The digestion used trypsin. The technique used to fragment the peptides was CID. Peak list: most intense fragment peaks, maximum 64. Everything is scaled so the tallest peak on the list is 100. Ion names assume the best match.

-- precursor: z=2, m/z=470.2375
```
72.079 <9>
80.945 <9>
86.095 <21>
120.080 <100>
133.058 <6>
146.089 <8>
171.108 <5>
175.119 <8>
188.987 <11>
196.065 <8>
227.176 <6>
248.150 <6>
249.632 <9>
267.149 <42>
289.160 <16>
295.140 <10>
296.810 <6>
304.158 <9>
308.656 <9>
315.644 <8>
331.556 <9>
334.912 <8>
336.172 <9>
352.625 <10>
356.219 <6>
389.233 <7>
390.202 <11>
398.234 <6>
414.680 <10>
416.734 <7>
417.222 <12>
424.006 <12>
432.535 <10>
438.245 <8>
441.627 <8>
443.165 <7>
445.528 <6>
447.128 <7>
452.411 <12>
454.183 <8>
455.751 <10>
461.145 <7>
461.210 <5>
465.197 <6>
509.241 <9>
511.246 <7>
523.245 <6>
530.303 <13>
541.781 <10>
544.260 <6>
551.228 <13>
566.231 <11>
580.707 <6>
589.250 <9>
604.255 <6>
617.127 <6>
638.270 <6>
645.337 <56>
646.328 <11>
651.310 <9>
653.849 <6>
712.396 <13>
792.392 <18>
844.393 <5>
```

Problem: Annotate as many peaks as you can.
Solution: imm(L/I) (86.095); imm(F) (120.080); y1 (175.119); a2 (267.149); y2 (289.160); b2 (295.140); y3 (417.222); b4 (523.245); y4 (530.303); y5 (645.337); b5 (651.310); y6 (792.392)

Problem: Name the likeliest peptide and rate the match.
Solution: FFDIQNR [0.99]

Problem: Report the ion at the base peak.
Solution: The peak at m/z 120.080 is the ion imm(F), which here means the immonium ion of phenylalanine.

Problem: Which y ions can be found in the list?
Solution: y1, y2, y3, y4, y5 and y6.

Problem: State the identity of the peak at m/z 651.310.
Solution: Ion b5 is the peak at m/z 651.310: the first 5 residues (FFDIQ), charge 1+.

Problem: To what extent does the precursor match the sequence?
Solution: From the calculated m/z, 470.2378, an error of -0.6 ppm follows.